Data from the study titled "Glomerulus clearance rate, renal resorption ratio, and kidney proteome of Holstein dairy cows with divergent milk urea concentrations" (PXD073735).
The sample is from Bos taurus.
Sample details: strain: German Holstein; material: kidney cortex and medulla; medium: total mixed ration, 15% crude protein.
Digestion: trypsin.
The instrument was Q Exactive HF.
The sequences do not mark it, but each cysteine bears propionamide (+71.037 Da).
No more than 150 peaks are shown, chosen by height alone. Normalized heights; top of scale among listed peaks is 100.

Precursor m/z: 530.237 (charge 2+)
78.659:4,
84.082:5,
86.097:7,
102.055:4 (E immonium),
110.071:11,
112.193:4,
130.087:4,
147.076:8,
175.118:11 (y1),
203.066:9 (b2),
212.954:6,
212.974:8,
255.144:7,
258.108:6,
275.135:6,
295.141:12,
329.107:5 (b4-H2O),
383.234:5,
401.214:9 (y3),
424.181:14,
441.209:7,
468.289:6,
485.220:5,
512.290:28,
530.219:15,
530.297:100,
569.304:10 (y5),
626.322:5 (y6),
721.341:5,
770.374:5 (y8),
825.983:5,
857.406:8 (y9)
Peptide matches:
1. SDSGSGPAPER (prob. 99%)
Chemical formula: C41H66N14O19
Monoisotopic mass: 1058.4629 Da
Matched intensity: 20%
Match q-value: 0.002
Protein's organism: Bos taurus
Termini: one end was not made by the enzyme
Residues whose order the peaks leave open: S1-D2, G4-S5, P7-A8, P9-E10